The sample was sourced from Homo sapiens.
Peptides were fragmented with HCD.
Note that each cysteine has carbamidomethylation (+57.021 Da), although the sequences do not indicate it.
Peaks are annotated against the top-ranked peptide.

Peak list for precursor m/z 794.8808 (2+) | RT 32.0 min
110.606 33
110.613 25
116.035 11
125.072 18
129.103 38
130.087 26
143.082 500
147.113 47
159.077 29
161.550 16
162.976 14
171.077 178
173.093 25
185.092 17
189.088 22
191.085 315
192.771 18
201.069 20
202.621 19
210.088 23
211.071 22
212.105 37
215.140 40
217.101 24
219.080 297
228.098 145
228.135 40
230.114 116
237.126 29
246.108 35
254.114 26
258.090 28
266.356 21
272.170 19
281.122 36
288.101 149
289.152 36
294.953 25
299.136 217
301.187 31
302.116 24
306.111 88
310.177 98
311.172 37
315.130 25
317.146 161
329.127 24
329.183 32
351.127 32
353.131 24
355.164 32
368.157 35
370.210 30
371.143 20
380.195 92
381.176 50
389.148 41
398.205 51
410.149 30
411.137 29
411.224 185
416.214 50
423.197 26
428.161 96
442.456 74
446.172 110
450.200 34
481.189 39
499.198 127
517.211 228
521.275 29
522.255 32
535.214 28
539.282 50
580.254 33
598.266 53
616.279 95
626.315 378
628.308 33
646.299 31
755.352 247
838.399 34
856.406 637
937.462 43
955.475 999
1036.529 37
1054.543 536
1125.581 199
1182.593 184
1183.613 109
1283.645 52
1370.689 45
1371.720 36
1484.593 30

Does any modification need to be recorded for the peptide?
No modification to report.

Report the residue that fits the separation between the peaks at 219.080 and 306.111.
A residue mass of 87.032, that of serine (S), matches the observed gap of 87.031.

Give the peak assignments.
147.113 is y1; 310.177 is y2; 411.224 is y3; 539.282 is y4; 626.315 is y5; 755.352 is y6; 856.406 is y7; 955.475 is y8; 1054.543 is y9; 1125.581 is y10; 1182.593 is y11; 1283.645 is y12; 1370.689 is y13; 219.080 is b2; 306.111 is b3; 535.214 is b6; 129.103 is y1-H2O; 130.087 is y1-NH3; 521.275 is y4-H2O; 522.255 is y4-NH3; 838.399 is y7-H2O; 937.462 is y8-H2O; 1036.529 is y9-H2O; 201.069 is b2-H2O; 288.101 is b3-H2O; 389.148 is b4-H2O; 446.172 is b5-H2O; 517.211 is b6-H2O; 616.279 is b7-H2O; 191.085 is a2; 159.077 is internal-TG; 171.077 is internal-ST-H2O; 189.088 is internal-ST; 212.105 is internal-QT-H2O; 228.098 is internal-STG-H2O; 228.135 is internal-GAV; 230.114 is internal-QT; 246.108 is internal-STG; 299.136 is internal-SQT-H2O; 317.146 is internal-SQT; 329.183 is internal-TGAV

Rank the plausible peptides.
SMSTGAVVTESQTYK
Est. probability: 0.99
Close rivals: -